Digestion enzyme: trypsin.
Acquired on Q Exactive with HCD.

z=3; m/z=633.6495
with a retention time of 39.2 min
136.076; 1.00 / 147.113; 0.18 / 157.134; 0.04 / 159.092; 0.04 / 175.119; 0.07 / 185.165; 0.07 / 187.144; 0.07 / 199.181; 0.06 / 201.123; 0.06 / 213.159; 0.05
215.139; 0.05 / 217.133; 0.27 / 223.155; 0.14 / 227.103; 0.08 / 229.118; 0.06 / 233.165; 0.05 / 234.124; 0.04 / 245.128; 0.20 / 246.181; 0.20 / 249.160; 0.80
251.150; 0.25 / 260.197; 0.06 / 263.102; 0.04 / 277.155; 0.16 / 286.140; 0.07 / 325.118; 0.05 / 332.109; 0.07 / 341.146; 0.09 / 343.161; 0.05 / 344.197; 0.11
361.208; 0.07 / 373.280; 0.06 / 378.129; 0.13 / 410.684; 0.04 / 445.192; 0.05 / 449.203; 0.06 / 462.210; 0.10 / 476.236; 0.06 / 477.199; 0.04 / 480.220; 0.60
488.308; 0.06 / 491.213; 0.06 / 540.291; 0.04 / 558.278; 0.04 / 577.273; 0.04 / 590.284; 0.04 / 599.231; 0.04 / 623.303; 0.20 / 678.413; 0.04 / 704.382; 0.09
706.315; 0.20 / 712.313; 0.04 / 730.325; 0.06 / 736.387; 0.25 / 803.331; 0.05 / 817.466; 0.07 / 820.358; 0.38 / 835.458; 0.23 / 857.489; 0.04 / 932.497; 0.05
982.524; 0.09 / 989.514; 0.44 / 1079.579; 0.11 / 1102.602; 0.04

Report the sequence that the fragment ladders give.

The neutral mass calculated from the precursor m/z 633.6495 and charge 3+ is 1897.927 Da.

Take water plus a proton (19.018) as the start and read the y series from the C-terminus:
y1 147.113: +128.095 = K
y2 246.181: +99.068 = V
y3 361.208: +115.027 = D
y4 476.236: +115.028 = D
y5 623.303: +147.067 = F
y6 736.387: +113.084 = L/I
y7 835.458: +99.071 = V
y8 982.524: +147.066 = F
y9 1079.579: +97.055 = P
MH+ minus the last y ion: 819.35 = residues left unassigned

b ions: N-terminus first, starting mass one proton (1.007):
b2 251.150: +250.143 = a gap that fits H + L/I (order open)
b 480.220: +229.070 = a gap that fits D + N (order open)
b 577.273: +97.053 = P
b 706.315: +129.042 = E
b 820.358: +114.043 = N

Putting the steps together: <gap 250.143><gap 229.070>PENPFVLFDDVK. This is not a full sequence. Any L could be I.

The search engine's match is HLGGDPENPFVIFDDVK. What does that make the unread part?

250.143 = HL (calculated 250.143)
229.070 = GGD (calculated 229.070)
The peptide's calculated mass is 1897.921 Da.

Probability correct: 0.99
Assignments:
147.11,y1
223.16,a2
246.18,y2
251.15,b2
341.15,int PEN
343.16,int LGGD
344.20,int PFV
361.21,y3
378.13,int FDD
410.68,b8^2+
462.21,b5-H2O
476.24,y4
477.20,int FDDV
480.22,b5
491.21,int IFDD
540.29,y9^2+
577.27,b6
623.30,y5
706.32,b7
736.39,y6
803.33,b8-NH3
820.36,b8
835.46,y7
982.52,y8
1079.58,y9